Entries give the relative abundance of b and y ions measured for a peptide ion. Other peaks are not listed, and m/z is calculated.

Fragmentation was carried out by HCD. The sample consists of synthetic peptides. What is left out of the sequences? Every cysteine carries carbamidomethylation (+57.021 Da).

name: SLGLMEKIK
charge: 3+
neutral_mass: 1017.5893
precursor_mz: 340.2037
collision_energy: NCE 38
mzs: [147.113, 201.123, 258.145, 260.197, 371.229, 388.292, 502.269, 517.334, 648.375]
intensities: [1000, 363, 233, 436, 231, 253, 300, 254, 342]
annotation: ["y1", "b2", "b3", "y2", "b4", "y3", "b5", "y4", "y5"]

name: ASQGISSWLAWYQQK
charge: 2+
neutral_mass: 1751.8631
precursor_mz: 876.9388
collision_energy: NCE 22
mzs: [147.113, 159.076, 275.171, 287.135, 344.156, 403.230, 457.241, 544.273, 566.293, 631.305, 733.875, 752.373, 797.904, 817.384, 823.410, 841.420, 930.468, 936.494, 1001.505, 1122.573, 1187.584, 1209.605, 1296.637, 1350.648, 1409.721, 1466.743, 1478.706, 1606.765]
intensities: [97, 7, 122, 46, 229, 262, 364, 105, 635, 62, 16, 614, 335, 126, 709, 81, 228, 423, 226, 271, 248, 325, 1000, 114, 80, 240, 52, 57]
annotation: ["y1", "b2", "y2", "b3", "b4", "y3", "b5", "b6", "y4", "b7", "y12^2", "y5", "y13^2", "b8", "y6", "y14^2", "b9", "y7", "b10", "y8", "b11", "y9", "y10", "b12", "y11", "y12", "b13", "b14"]

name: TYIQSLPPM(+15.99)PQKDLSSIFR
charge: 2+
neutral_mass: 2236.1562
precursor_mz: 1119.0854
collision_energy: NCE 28
mzs: [175.119, 265.118, 378.202, 506.261, 593.293, 706.377, 722.420, 766.401, 987.030, 1190.653, 1434.741, 1531.794]
intensities: [39, 140, 46, 53, 141, 144, 122, 1000, 42, 109, 64, 529]
annotation: ["y1", "b2", "b3", "b4", "b5", "b6", "y6", "y13^2", "y17^2", "y10", "y12", "y13"]

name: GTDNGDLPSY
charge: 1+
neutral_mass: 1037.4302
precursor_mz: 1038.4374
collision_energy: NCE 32
mzs: [159.076, 182.081, 269.113, 274.103, 366.166, 388.146, 445.168, 479.250, 560.195, 673.279]
intensities: [57, 69, 257, 48, 1000, 80, 142, 200, 152, 120]
annotation: ["b2", "y1", "y2", "b3", "y3", "b4", "b5", "y4", "b6", "b7"]

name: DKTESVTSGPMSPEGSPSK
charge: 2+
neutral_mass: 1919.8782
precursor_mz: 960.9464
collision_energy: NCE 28
mzs: [244.129, 331.198, 345.177, 474.219, 475.251, 660.320, 701.346, 761.368, 788.378, 839.385, 848.400, 903.433, 905.421, 1016.472, 1073.493, 1133.514, 1160.525, 1220.546, 1261.573, 1360.641, 1447.673, 1576.716, 1590.695]
intensities: [192, 542, 160, 154, 179, 478, 559, 228, 274, 63, 301, 356, 225, 588, 755, 190, 562, 247, 1000, 176, 263, 61, 81]
annotation: ["b2", "y3", "b3", "b4", "y5", "b6", "y7", "b7", "y8", "y17^2", "b8", "y18^2", "b9", "y10", "y11", "b11", "y12", "b12", "y13", "y14", "y15", "y16", "b16"]

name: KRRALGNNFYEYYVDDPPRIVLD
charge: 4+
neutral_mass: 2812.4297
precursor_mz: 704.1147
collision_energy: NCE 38
mzs: [134.045, 247.129, 398.749, 405.248, 455.770, 529.304, 610.836, 615.382, 675.357, 712.435, 756.889, 785.726, 809.488, 823.421, 838.421, 924.515, 945.468, 1002.982, 1039.542]
intensities: [133, 117, 17, 87, 102, 115, 125, 33, 1000, 156, 424, 56, 619, 23, 194, 39, 96, 350, 39]
annotation: ["y1", "y2", "b7^2", "y7^2", "b8^2", "b9^2", "b10^2", "y5", "b11^2", "y6", "b12^2", "b19^3", "y7", "b20^3", "b13^2", "y8", "b15^2", "b16^2", "y9"]

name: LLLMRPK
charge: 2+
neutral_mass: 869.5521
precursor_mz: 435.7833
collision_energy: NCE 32
mzs: [147.113, 227.175, 244.166, 322.699, 340.259, 379.241, 400.267, 531.307, 644.391, 757.475]
intensities: [28, 205, 41, 55, 10, 47, 54, 315, 1000, 246]
annotation: ["y1", "b2", "y2", "y5^2", "b3", "y6^2", "y3", "y4", "y5", "y6"]

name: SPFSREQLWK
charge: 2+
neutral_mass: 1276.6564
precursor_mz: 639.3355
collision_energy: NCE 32
mzs: [147.113, 185.092, 332.160, 333.192, 416.701, 419.193, 446.276, 473.243, 547.293, 566.283, 574.335, 575.294, 595.819, 703.377, 704.336, 832.395, 859.478, 945.479, 1093.579, 1131.558, 1190.632]
intensities: [466, 167, 36, 518, 148, 14, 94, 125, 81, 85, 32, 63, 283, 29, 76, 331, 42, 1000, 180, 410, 10]
annotation: ["y1", "b2", "b3", "y2", "b7^2", "b4", "y3", "b8^2", "y8^2", "b9^2", "y4", "b5", "y9^2", "y5", "b6", "b7", "y6", "b8", "y8", "b9", "y9"]

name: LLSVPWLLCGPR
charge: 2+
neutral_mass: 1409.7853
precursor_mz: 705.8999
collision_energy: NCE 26
mzs: [227.175, 314.207, 329.193, 413.276, 451.239, 489.224, 499.766, 549.300, 602.308, 649.358, 715.392, 901.471, 998.524, 1097.592, 1184.625]
intensities: [148, 128, 21, 28, 4, 35, 343, 41, 48, 4, 34, 37, 1000, 28, 151]
annotation: ["b2", "b3", "y3", "b4", "y7^2", "y4", "y8^2", "y9^2", "y5", "y11^2", "y6", "y7", "y8", "y9", "y10"]

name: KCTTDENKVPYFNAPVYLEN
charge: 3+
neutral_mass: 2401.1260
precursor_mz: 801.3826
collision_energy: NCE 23
mzs: [133.061, 262.103, 375.187, 489.221, 538.251, 538.756, 606.255, 668.814, 734.372, 742.348, 799.369, 834.888, 849.341, 883.414, 919.452, 932.949, 977.436, 1014.480, 1057.507, 1071.022, 1076.504, 1135.544]
intensities: [103, 104, 63, 21, 40, 213, 16, 53, 36, 46, 59, 382, 20, 34, 40, 1000, 27, 927, 25, 285, 50, 107]
annotation: ["y1", "y2", "y3", "b8^2", "y4", "b9^2", "b5", "b11^2", "y6", "b12^2", "b13^2", "b14^2", "b7", "b15^2", "y8", "b16^2", "b8", "b17^2", "y18^2", "b18^2", "b9", "b19^2"]

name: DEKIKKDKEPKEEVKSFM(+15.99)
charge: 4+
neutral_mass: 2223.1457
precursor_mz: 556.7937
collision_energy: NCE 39
mzs: [166.053, 245.077, 313.122, 371.727, 373.172, 447.258, 486.256, 490.272, 507.252, 528.249, 555.779, 557.809, 606.335, 618.001, 627.317, 660.699, 670.383, 741.861, 756.360, 799.425, 805.908, 885.402]
intensities: [1000, 593, 186, 88, 293, 153, 223, 180, 148, 332, 263, 218, 109, 241, 271, 262, 151, 151, 191, 126, 159, 235]
annotation: ["y1", "b2", "y2", "b6^2", "b3", "b11^3", "b4", "b12^3", "y8^2", "y4", "y9^2", "b9^2", "b10^2", "y15^3", "y5", "y16^3", "b11^2", "y12^2", "y6", "b13^2", "y13^2", "y7"]